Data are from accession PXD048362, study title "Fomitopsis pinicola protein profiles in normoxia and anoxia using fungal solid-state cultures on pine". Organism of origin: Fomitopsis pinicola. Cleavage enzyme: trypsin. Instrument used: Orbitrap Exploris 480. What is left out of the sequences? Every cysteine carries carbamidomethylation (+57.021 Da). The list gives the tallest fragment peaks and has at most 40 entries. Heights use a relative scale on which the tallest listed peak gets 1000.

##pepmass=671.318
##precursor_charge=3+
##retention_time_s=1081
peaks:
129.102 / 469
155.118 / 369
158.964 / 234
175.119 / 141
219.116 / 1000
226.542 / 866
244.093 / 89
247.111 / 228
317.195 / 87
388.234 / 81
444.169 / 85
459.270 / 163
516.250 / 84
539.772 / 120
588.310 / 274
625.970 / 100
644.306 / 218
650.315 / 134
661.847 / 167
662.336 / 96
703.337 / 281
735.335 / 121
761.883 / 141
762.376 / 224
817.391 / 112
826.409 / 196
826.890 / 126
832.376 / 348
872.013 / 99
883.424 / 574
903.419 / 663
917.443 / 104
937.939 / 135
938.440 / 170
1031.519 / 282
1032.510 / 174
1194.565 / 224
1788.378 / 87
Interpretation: M(ox)VNEAEKYKAEDEAAAAR
Match probability: 0.99
Could also be: n/a
Modifications: oxidation on M1
Formula: C83H134N24O32S
Matched intensity: 58%
Backbone bonds with an ion: 14 of 17
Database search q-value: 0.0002
From protein: Transcriptional coregulator SSA1 (FOMPIDRAFT_1021155, S8ET35)
Marked peaks: [(219.116, "a2"), (903.419, "y9"), (883.424, "y16++"), (832.376, "y8"), (1031.519, "y10"), (703.337, "y7"), (588.310, "y6"), (247.111, "b2"), (1194.565, "y11"), (826.409, "y15++"), (661.847, "y12++"), (459.270, "y5"), (761.883, "y14++"), (175.119, "y1"), (817.391, "y15-H2O++"), (917.443, "b8-CH4SO"), (244.093, "internal NE"), (317.195, "y3"), (516.250, "y10++"), (388.234, "y4")]